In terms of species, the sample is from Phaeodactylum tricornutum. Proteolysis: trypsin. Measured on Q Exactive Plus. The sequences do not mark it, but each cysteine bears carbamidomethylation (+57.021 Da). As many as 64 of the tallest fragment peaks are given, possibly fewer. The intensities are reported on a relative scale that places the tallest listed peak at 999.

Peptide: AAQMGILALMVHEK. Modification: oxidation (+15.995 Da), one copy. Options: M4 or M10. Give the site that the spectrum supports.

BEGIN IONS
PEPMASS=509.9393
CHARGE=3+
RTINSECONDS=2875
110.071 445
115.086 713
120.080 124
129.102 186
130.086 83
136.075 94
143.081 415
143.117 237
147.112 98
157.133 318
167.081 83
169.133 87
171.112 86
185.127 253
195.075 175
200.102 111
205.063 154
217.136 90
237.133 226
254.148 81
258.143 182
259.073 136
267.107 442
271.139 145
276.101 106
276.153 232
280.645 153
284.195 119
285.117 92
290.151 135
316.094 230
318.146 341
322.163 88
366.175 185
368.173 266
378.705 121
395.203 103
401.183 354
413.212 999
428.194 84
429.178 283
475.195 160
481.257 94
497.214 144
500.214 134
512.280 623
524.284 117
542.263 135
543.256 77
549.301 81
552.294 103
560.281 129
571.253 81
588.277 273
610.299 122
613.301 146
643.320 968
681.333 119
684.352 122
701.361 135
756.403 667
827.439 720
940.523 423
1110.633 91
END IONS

Modified at M4: AAQM(ox)GILALMVHEK. The evidence from y5 at 643.320, y7 at 827.439 and y8 at 940.523 fits M4 and not M10.

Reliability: secure, 99%
Matched peaks:
  110.071 imm. H
  115.086 a2
  129.102 y1-H2O
  130.086 y1-NH3
  143.081 b2
  143.117 internal GI-CO
  147.112 y1
  157.133 internal LA-CO
  171.112 internal GI
  185.127 internal LA
  200.102 internal AQ
  205.063 internal M(ox)G
  237.133 internal VH
  258.143 y2-H2O
  267.107 internal HE
  271.139 b3
  276.101 internal QM(ox)
  276.153 y2
  284.195 internal GIL
  318.146 internal M(ox)GI
  322.163 y5 2+
  366.175 internal VHE
  368.173 internal MVH
  378.705 y6 2+
  395.203 y3-H2O
  413.212 y3
  475.195 b5
  481.257 internal LMVH
  497.214 internal MVHE
  512.280 y4
  524.284 b6-CH4SO
  560.281 a6
  571.253 b6-NH3
  588.277 b6
  643.320 y5
  684.352 y12-H2O 2+
  701.361 b7
  756.403 y6
  827.439 y7
  940.523 y8
  1110.633 y10